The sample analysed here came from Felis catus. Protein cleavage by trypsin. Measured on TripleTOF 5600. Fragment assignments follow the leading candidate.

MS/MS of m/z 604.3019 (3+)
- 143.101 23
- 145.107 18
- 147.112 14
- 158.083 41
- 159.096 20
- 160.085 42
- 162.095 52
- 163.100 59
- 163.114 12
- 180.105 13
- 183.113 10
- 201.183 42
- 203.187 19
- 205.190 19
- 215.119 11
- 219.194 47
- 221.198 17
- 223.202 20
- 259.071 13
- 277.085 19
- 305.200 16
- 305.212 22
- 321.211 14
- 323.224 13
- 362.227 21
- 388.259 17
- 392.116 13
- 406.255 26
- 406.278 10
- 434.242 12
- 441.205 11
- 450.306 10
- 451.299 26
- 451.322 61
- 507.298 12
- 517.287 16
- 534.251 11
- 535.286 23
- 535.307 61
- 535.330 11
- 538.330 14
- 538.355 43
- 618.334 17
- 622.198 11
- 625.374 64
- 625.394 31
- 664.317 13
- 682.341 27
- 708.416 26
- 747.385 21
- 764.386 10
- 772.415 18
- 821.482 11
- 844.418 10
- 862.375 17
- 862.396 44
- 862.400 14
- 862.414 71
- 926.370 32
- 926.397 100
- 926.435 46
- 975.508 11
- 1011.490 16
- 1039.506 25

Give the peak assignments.
451.322: y1 +K[iTRAQ8plex], 538.355: y2 +S, 625.374: y3 +S, 772.415: y4 +M[Oxidation], 406.255: b1 +[iTRAQ8plex]-T, 535.307: b2 +E, 682.341: b3 +M[Oxidation], 926.397: b5 +ED, 1039.506: b6 +L, 434.242: y5-H2O^2+, 517.287: b2-H2O, 664.317: b3-H2O, 747.385: b4-CH4SO, 862.414: b5-CH4SO, 507.298: a2, 392.116: int. M[Oxidation]ED, 305.212: cleaved tag

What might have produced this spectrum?
1. [iTRAQ8plex]-TEM[Oxidation]EDLM[Oxidation]SSK[iTRAQ8plex], confident

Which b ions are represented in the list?
b1, b2, b3, b5 and b6.